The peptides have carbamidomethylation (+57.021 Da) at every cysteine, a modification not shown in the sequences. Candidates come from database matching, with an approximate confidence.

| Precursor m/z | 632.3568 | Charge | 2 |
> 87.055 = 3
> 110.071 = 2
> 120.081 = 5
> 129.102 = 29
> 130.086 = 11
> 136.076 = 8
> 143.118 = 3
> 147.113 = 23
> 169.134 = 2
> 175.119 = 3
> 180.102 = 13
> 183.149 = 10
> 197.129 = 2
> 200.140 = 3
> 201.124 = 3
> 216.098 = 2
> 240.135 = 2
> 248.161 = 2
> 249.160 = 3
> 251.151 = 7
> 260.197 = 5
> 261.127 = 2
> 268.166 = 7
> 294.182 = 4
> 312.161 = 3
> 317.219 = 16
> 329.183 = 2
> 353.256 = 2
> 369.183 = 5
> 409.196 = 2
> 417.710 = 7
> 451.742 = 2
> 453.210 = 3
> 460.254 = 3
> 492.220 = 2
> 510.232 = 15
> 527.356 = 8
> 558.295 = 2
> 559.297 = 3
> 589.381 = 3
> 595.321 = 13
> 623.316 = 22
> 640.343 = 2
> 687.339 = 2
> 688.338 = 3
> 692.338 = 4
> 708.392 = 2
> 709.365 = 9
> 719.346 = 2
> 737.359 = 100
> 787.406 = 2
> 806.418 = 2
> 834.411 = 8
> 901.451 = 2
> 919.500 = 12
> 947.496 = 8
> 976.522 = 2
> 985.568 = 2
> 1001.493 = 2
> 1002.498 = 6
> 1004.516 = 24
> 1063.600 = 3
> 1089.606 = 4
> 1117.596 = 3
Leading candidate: not identified

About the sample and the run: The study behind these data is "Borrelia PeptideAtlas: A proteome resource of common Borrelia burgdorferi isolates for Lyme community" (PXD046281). Biological source: Borreliella burgdorferi. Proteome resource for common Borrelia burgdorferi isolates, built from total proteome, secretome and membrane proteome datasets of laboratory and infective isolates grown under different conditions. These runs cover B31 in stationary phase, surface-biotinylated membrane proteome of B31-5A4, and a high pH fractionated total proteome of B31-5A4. Sample conditions: run type: fraction series; strain: B31-5A4; extract: total proteome, high pH reversed-phase fractionation; fraction: fraction 6.